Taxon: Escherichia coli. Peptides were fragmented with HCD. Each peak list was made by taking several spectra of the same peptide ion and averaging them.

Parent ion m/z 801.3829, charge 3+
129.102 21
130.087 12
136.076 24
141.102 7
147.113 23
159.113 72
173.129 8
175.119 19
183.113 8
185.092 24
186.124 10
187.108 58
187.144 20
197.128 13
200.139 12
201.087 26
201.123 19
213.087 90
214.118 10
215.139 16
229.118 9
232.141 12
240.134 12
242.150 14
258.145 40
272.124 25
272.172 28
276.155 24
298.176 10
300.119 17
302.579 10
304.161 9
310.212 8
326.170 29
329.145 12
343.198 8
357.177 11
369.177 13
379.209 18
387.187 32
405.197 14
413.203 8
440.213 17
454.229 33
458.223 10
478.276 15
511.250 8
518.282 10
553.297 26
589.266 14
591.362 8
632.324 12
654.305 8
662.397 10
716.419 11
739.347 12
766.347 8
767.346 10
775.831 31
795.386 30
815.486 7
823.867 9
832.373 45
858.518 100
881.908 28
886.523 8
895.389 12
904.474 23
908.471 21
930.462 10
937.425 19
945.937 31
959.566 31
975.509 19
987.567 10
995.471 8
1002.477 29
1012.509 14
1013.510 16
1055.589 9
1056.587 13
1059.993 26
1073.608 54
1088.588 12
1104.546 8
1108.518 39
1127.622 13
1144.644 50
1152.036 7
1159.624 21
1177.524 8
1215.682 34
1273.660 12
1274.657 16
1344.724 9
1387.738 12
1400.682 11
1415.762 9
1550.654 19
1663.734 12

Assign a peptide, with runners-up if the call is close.
VSPDIQVIGTC(cam)GNMLYNIEEK, carrying a sodium ion in place of a proton (+21.982 Da) at an undetermined site
Chance of being right: 99%
Lower-ranked matches: none close

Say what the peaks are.
y1-H2O at 129.102; y1-NH3 at 130.087; immonium Y at 136.076; y1 at 147.113; a2 at 159.113; b2 at 187.108; y2-H2O at 258.145; y2 at 276.155; int(SPD) at 300.119; int(PDI) at 326.170; int(DIQ) at 357.177; int(SPDI) at 413.203; int(PDIQ) at 454.229; int(PDIQV) at 553.297; y5 at 654.305; y19+++ at 739.347; y13++ at 775.831; y14-NH3++ at 823.867; y14++ at 832.373; y15++ at 881.908; y16-NH3++ at 937.425; y16++ at 945.937; y17++ at 1002.477; y18++ at 1059.993; y19++ at 1108.518; y20++ at 1152.036; y13 at 1550.654; y14 at 1663.734